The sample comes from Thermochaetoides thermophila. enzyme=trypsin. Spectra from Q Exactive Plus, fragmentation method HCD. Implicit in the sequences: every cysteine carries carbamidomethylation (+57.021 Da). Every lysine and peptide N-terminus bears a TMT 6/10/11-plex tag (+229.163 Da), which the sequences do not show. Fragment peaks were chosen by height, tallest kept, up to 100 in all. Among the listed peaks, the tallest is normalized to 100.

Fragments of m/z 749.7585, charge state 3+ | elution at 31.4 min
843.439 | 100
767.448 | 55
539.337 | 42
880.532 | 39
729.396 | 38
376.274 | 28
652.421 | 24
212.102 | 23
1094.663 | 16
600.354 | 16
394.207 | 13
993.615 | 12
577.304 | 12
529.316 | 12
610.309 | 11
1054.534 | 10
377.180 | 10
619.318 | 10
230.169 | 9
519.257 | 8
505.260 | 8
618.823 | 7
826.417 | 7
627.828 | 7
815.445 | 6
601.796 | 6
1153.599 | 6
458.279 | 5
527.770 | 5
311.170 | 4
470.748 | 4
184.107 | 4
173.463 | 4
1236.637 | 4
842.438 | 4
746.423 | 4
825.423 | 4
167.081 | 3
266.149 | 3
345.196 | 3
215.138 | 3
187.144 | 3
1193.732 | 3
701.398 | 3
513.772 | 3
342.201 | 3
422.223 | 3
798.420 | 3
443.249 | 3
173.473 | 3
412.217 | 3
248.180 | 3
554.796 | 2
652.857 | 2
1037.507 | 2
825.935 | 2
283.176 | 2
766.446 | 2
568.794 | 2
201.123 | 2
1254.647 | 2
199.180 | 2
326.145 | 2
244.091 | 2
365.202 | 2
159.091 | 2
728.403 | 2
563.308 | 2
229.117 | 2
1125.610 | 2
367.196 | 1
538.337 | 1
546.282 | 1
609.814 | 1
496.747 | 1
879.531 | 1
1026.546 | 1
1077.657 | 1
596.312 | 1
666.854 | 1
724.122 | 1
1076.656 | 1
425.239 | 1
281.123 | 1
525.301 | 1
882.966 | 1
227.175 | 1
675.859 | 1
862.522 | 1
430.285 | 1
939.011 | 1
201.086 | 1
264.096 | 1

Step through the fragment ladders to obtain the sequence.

Precursor m/z = 749.7585, charge = 3+, neutral mass = 2246.254 Da.

y-ion series, C-terminus onward, starting at 19.018 (water plus a proton):
y1 376.274: +357.256 = K(+229.16)
y2 539.337: +163.063 = Y
y3 652.421: +113.084 = L/I
y4 767.448: +115.027 = D
y5 880.532: +113.084 = L/I
y6 993.615: +113.083 = L/I
y7 1094.663: +101.048 = T
y8 1193.732: +99.069 = V
From the final y ion to the full peptide (MH+): 1053.53 = an unresolved gap

The b ions, taken from the N-terminus, build up from a proton (1.007):
b1 345.196: +344.189 = D with the terminal +229.16
b2 458.279: +113.083 = L/I
b3 529.316: +71.037 = A
b4 600.354: +71.038 = A
b5 729.396: +129.042 = E
b6 843.439: +114.043 = N
b8 1054.534: +211.095 = maybe N + P; order not shown
b9 1153.599: +99.065 = V
b10 1254.647: +101.048 = T

Partial sequence: DLAAEN<gap 211.095>VTLLDLYK. I and L are not distinguished.

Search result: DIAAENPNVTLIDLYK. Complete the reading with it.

The gap of 211.095 is PN, calculated 211.096.
Its calculated mass is 2246.256 Da, and the precursor gives 2246.254.

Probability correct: 99%
What each peak is:
184.107 → int. NP-CO
187.144 → int. TL-CO
199.180 → int. LI-CO
201.086 → int. AE
201.123 → int. VT
212.102 → int. NP
215.138 → int. TL
227.175 → int. LI
229.117 → int. ID
230.169 → intact tag
244.091 → int. EN
311.170 → int. PNV
326.145 → int. NPN
342.201 → int. LID
345.196 → b1
376.274 → y1
412.217 → int. PNVT
430.285 → a2
443.249 → int. TLID
458.279 → b2
525.301 → int. PNVTL
529.316 → b3
539.337 → y2
600.354 → b4
652.421 → y3
701.398 → a5
729.396 → b5
767.448 → y4
815.445 → a6
825.423 → b6-H2O
826.417 → b6-NH3
843.439 → b6
862.522 → y5-H2O
880.532 → y5
993.615 → y6
1037.507 → b8-NH3
1054.534 → b8
1076.656 → y7-H2O
1077.657 → y7-H2O 13C
1094.663 → y7
1125.610 → a9
1153.599 → b9
1193.732 → y8
1236.637 → b10-H2O
1254.647 → b10